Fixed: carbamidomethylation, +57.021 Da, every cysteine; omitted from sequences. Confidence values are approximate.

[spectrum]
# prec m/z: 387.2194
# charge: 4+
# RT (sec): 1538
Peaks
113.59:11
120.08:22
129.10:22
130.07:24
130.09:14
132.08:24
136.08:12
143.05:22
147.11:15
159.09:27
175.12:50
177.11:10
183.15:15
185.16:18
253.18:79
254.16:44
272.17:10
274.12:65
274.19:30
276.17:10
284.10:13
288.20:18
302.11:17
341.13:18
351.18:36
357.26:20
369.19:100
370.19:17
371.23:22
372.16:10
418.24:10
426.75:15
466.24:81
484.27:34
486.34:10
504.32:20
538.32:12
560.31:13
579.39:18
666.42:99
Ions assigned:
m/z 147.11: y1 +K
m/z 579.39: y4 +LK[Dimethyl]Y
m/z 666.42: y5 +S
m/z 426.75: y6++ +W
m/z 484.27: y7++ +D
m/z 254.16: b2 +RP
m/z 369.19: b3 +D
m/z 466.24: b4 +P
m/z 129.10: y1-H2O
m/z 130.09: y1-NH3
m/z 418.24: y6-NH3++
m/z 351.18: b3-H2O
m/z 274.12: internal-WS
m/z 302.11: internal-DW
m/z 136.08: Y immonium
m/z 159.09: W immonium
Candidate sequences:
1. RPDPIDWSLK[Dimethyl]YK: 0.85
Modifications: dimethylation on K10
Molecular formula: C73H112N18O19
Bond coverage: 8 of 11
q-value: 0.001
Source protein: Glycine amidinotransferase, mitochondrial (GATM, P50440)
Position in protein: 143-154
Taxon: Homo sapiens
Stretches of unproven order: R1-P2, L9-Y11

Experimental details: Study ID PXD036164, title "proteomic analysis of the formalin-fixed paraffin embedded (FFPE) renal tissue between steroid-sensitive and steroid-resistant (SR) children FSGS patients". Species sampled: Homo sapiens. Sample conditions: material: kidney biopsy, formalin-fixed paraffin-embedded; clinical group: focal segmental glomerulosclerosis (children). Proteins were subjected to digestion with trypsin. Spectra were recorded on Q Exactive HF using HCD fragmentation.